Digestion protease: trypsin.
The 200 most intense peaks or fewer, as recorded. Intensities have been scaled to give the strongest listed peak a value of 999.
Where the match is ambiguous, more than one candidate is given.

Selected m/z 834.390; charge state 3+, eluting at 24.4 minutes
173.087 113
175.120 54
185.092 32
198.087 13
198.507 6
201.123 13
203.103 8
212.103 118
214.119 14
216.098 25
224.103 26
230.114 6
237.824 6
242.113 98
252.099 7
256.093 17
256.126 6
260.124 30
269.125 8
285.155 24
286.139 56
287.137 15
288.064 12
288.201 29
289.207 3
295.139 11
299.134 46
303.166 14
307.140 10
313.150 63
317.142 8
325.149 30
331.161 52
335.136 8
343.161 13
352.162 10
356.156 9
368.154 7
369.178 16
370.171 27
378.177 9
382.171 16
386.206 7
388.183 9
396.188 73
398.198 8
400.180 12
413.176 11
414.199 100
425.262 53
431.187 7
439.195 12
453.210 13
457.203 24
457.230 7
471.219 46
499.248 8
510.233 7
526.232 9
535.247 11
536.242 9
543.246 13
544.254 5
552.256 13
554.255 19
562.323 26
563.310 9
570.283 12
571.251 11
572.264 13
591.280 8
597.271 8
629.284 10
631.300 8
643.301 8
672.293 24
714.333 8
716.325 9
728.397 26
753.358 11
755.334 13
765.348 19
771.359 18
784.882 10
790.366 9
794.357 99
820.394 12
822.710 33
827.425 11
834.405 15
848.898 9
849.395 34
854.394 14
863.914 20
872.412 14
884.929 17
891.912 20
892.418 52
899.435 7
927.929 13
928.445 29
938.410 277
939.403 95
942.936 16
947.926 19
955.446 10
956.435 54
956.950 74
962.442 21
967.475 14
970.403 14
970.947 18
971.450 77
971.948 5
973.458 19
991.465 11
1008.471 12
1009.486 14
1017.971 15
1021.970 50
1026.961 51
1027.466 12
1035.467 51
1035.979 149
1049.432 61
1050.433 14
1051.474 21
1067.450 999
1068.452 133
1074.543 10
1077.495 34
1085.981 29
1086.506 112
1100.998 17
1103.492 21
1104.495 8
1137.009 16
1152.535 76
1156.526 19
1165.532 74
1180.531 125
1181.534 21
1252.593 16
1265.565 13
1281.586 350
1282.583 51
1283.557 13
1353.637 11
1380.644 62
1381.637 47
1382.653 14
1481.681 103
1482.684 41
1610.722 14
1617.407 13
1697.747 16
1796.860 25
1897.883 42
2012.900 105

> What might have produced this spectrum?
ATGTTGTGSASQTVTIPC(+305.07)HHIR 0.90

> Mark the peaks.
175.120 → y1
288.201 → y2
425.262 → y3
562.323 → y4
970.403 → y5
1067.450 → y6
1180.531 → y7
1281.586 → y8
1380.644 → y9
1481.681 → y10
848.898 → y12²⁺
927.929 → y14²⁺
956.435 → y15²⁺
2012.900 → y16
1035.467 → y17²⁺
1085.981 → y18²⁺
230.114 → b3
331.161 → b4
892.418 → b11
947.926 → y15-NH3²⁺
1026.961 → y17-NH3²⁺
1077.495 → y18-NH3²⁺
1156.526 → y20-NH3²⁺
212.103 → b3-H2O
313.150 → b4-H2O
414.199 → b5-H2O
471.219 → b6-H2O
572.264 → b7-H2O
629.284 → b8-H2O
716.325 → b9-H2O
1103.492 → b13-H2O
303.166 → a4
185.092 → internal-TT-H2O
198.087 → internal-SQ-H2O
201.123 → internal-TV
203.103 → internal-TT
216.098 → internal-SQ
242.113 → internal-TGT-H2O
260.124 → internal-TGT
299.134 → internal-SQT-H2O
317.142 → internal-SQT
388.183 → internal-ASQT
289.207 → y2 iso1
1027.466 → y17-NH3²⁺ iso1
1068.452 → y6 iso1
1104.495 → b13-H2O iso1
1181.534 → y7 iso1
1282.583 → y8 iso1
1381.637 → y9 iso1
1382.653 → y9 iso2
1482.684 → y10 iso1

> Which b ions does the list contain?
b3, b4 and b11.